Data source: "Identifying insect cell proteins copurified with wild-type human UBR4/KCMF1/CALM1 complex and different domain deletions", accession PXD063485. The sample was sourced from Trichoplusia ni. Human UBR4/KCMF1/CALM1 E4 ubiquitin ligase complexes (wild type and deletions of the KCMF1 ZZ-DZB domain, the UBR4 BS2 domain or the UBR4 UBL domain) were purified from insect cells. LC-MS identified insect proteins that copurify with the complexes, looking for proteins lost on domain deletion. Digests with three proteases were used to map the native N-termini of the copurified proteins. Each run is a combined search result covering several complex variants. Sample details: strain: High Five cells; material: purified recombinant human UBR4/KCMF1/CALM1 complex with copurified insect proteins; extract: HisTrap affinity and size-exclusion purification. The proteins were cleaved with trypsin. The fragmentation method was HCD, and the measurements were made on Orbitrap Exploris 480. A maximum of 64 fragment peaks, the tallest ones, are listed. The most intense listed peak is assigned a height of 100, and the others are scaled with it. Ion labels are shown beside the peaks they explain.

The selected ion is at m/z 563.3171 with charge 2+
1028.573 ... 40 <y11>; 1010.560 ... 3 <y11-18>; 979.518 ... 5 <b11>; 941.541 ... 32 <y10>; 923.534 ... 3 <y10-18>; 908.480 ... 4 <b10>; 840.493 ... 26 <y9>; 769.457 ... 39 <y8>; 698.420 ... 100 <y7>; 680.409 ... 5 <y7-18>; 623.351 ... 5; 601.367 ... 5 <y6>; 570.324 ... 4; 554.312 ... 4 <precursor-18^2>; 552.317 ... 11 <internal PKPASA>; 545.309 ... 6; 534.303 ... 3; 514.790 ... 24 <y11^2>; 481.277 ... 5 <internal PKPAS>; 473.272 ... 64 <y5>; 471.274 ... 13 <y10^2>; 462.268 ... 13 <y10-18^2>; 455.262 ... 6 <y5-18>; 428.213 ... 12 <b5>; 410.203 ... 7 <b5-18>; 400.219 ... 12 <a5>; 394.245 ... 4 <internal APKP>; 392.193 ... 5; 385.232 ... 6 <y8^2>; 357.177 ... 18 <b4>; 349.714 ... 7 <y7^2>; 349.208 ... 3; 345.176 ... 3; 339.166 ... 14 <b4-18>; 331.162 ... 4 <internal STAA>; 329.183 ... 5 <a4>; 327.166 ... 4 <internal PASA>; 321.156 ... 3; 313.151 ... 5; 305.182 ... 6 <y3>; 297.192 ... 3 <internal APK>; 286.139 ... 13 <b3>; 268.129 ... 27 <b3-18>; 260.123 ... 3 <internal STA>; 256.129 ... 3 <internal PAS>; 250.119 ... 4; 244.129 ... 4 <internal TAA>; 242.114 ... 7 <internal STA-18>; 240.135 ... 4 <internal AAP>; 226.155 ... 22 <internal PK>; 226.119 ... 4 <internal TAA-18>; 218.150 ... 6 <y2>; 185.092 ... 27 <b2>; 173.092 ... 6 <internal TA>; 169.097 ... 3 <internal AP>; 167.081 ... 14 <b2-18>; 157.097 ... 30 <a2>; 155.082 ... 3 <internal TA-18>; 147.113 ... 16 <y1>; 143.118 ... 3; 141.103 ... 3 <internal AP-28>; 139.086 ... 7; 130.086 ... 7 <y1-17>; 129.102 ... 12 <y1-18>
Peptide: PSTAAPKPASAK
Certainty: 99%
Theoretical neutral mass: 1124.6190 Da; Error: +0.6 ppm; Share of listed intensity explained: 93%; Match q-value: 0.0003; Source protein: 60S ribosomal protein L23a (LOC113507000, A0A7E5WZK0); Organism: Trichoplusia ni; Specificity: one end was not made by the enzyme